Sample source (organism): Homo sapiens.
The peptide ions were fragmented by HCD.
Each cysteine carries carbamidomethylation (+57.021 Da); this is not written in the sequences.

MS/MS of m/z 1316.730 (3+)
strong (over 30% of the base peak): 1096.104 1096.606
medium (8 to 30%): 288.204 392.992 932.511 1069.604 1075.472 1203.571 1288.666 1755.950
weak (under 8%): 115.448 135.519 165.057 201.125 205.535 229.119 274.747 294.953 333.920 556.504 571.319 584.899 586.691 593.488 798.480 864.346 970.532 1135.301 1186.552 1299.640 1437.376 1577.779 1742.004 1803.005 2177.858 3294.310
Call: YRQDRKSVQRIKAKDIVPGDIVEIAVGDKVPADIR
Posterior probability: 60%
Other possibilities: something unlisted [40%]
Annotated peaks:
* 288.204 = y2
* 571.319 = y5
* 798.480 = y7
* 932.511 = y18²⁺
* 970.532 = y9
* 1069.604 = y10
* 1096.104 = y21²⁺
* 1096.606 = y21²⁺ M+1
* 1742.004 = y32-H2O²⁺